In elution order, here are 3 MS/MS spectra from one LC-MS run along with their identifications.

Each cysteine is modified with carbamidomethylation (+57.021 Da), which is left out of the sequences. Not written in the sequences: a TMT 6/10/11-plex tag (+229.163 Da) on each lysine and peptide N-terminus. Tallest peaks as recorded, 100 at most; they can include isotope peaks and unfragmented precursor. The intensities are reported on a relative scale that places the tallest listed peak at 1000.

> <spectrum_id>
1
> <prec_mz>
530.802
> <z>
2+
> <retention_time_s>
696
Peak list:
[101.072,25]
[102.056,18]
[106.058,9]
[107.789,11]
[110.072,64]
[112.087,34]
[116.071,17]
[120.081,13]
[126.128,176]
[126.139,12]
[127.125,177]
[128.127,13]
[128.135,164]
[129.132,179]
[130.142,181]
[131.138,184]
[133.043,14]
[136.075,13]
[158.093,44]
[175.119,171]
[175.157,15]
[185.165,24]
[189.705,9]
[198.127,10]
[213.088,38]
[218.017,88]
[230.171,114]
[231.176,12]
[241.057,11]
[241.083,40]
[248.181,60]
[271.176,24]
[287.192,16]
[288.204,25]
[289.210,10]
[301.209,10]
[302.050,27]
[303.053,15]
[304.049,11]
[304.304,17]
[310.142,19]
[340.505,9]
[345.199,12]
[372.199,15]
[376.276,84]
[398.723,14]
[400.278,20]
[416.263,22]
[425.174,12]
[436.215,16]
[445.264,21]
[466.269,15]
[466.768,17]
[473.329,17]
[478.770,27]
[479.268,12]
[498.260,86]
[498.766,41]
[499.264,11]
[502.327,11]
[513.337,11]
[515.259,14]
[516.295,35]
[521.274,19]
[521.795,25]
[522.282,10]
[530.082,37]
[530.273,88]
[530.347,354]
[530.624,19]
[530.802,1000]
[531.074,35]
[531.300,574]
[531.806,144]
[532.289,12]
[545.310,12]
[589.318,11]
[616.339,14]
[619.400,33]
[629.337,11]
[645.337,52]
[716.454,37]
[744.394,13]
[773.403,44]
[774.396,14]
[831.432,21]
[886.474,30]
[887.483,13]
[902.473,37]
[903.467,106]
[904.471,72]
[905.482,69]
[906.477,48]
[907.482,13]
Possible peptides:
1. SQAEQLR (confident, 99%)
Organism: Rattus norvegicus
Neutral mass: 1059.589 Da
Fragment ions: imm(Q) = 101.072, imm(E) = 102.056, imm(R-NH3) = 112.087, tag reporter = 126.128, tag reporter = 127.125, tag reporter = 128.127, tag reporter = 128.135, tag reporter = 129.132, tag reporter = 130.142, tag reporter = 131.138, y1-NH3 = 158.093, y1 = 175.119, intact tag = 230.171, intact tag isotope = 231.176, y2-NH3 = 271.176, y2 = 288.204, y2 isotope = 289.210, y3 = 416.263, b2 = 445.264, b3 = 516.295, precursor-H2O++ = 521.795, precursor++ = 530.802, precursor++ isotope = 531.300, precursor++ 2nd isotope = 531.806, y4 = 545.310, y5 = 616.339, b4 = 645.337, y6 = 744.394, b5 = 773.403, b6 = 886.474, b6 isotope = 887.483

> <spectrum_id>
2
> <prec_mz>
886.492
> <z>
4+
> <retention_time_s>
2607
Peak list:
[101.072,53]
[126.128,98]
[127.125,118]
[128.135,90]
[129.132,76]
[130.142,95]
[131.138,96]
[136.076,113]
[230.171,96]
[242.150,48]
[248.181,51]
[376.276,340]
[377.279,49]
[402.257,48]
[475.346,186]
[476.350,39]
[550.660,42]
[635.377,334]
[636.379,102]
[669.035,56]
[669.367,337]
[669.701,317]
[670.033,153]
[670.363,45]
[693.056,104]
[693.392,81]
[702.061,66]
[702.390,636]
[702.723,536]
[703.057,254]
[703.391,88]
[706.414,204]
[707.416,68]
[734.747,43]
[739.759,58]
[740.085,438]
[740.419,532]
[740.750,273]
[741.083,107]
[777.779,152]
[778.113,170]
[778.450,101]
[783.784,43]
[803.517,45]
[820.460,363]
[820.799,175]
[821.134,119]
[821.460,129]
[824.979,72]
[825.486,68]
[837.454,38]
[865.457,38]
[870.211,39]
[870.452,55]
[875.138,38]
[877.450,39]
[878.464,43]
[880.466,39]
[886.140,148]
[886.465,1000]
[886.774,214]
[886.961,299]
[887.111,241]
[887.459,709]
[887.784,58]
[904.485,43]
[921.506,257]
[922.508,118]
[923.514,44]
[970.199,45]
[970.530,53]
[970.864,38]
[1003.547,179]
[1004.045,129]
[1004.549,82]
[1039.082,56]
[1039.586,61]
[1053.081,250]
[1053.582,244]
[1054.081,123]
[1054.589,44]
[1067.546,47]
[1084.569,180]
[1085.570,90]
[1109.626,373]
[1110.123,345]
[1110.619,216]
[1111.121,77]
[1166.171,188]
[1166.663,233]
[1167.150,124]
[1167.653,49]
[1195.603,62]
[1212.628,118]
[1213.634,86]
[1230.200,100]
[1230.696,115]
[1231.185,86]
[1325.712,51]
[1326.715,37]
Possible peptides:
1. KTDFKPEDENNVLIQYTNACVK (confident, 99%)
Organism: Rattus norvegicus
Neutral mass: 3541.939 Da
Fragment ions: imm(Q) = 101.072, tag reporter = 126.128, tag reporter = 127.125, tag reporter = 128.135, tag reporter = 129.132, tag reporter = 130.142, tag reporter = 131.138, imm(Y) = 136.076, intact tag = 230.171, int. IQ = 242.150, y1 = 376.276, y1 isotope = 377.279, b3++ = 402.257, y2 = 475.346, y2 isotope = 476.350, y3 = 635.377, y3 isotope = 636.379, b11+++ = 669.367, b11+++ isotope = 669.701, b11+++ 2nd isotope = 670.033, b11+++ 3rd isotope = 670.363, b12+++ = 702.390, b12+++ isotope = 702.723, b12+++ 2nd isotope = 703.057, b12+++ 3rd isotope = 703.391, y4 = 706.414, y4 isotope = 707.416, b13+++ = 740.085, b13+++ isotope = 740.419, b13+++ 2nd isotope = 740.750, b13+++ 3rd isotope = 741.083, b14+++ = 777.779, b14+++ isotope = 778.113, b14+++ 2nd isotope = 778.450, y5 = 820.460, y5 isotope = 821.460, b8++ = 824.979, b8++ isotope = 825.486, y6-NH3 = 904.485, y6 = 921.506, y6 isotope = 922.508, y6 2nd isotope = 923.514, b19+++ = 970.199, b19+++ isotope = 970.530, b19+++ 2nd isotope = 970.864, b11++ = 1003.547, b11++ isotope = 1004.045, b11++ 2nd isotope = 1004.549, b12++ = 1053.081, b12++ isotope = 1053.582, b12++ 2nd isotope = 1054.081, b12++ 3rd isotope = 1054.589, y7-NH3 = 1067.546, y7 = 1084.569, y7 isotope = 1085.570, b13++ = 1109.626, b13++ isotope = 1110.123, b13++ 2nd isotope = 1110.619, b13++ 3rd isotope = 1111.121, b14++ = 1166.171, b14++ isotope = 1166.663, y8-NH3 = 1195.603, y8 = 1212.628, y8 isotope = 1213.634, b15++ = 1230.200, b15++ isotope = 1230.696, y9 = 1325.712, y9 isotope = 1326.715

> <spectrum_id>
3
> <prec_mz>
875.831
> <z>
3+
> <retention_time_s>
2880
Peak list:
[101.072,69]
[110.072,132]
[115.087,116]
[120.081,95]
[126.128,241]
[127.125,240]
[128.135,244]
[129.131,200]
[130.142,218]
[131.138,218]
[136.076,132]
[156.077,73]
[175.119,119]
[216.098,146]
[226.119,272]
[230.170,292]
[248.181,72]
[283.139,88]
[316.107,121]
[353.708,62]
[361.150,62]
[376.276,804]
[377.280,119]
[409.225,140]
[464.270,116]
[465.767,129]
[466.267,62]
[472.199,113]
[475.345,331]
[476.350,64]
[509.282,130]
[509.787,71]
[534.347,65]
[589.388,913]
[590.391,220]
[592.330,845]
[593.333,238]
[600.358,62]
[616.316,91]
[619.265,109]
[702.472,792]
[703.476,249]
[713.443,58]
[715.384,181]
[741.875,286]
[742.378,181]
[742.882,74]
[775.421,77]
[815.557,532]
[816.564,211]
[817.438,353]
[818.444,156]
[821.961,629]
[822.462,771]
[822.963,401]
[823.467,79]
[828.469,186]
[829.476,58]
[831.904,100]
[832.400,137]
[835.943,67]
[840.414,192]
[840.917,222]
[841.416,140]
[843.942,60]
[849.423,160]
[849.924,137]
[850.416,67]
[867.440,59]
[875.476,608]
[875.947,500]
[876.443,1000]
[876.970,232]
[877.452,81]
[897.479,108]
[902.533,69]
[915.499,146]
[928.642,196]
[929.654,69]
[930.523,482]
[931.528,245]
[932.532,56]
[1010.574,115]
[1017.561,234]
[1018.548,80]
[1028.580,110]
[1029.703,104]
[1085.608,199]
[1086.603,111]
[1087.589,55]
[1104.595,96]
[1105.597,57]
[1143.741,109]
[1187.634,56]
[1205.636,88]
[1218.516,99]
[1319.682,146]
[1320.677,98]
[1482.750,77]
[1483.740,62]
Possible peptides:
1. AYQPQISSTNYNTLLLNVK (confident, 99%)
Neutral mass: 2624.471 Da
Fragment ions: imm(Q) = 101.072, tag reporter = 126.128, tag reporter = 127.125, tag reporter = 128.135, tag reporter = 129.131, tag reporter = 130.142, tag reporter = 131.138, imm(Y) = 136.076, int. TN = 216.098, int. QP = 226.119, intact tag = 230.170, y1 = 376.276, y1 isotope = 377.280, b2 = 464.270, y2 = 475.345, y2 isotope = 476.350, y3 = 589.388, y3 isotope = 590.391, b3 = 592.330, b3 isotope = 593.333, y4 = 702.472, y4 isotope = 703.476, y5 = 815.557, y5 isotope = 816.564, b5 = 817.438, b5 isotope = 818.444, a6 = 902.533, y6 = 928.642, b6 = 930.523, b6 isotope = 931.528, b6 2nd isotope = 932.532, b7 = 1017.561, y7 = 1029.703, b8 = 1104.595, b8 isotope = 1105.597, y8 = 1143.741, b9-H2O = 1187.634, b9 = 1205.636, b10 = 1319.682, b10 isotope = 1320.677, b11 = 1482.750

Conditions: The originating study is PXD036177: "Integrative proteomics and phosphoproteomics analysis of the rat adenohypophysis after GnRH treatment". Organism: Rattus norvegicus. Conditions of this sample: material: adenohypophysis; multiplexed conditions: negative control and GnRH (gonadorelin) treated. Cleaved with trypsin. Recorded with HCD fragmentation (instrument: Q Exactive HF).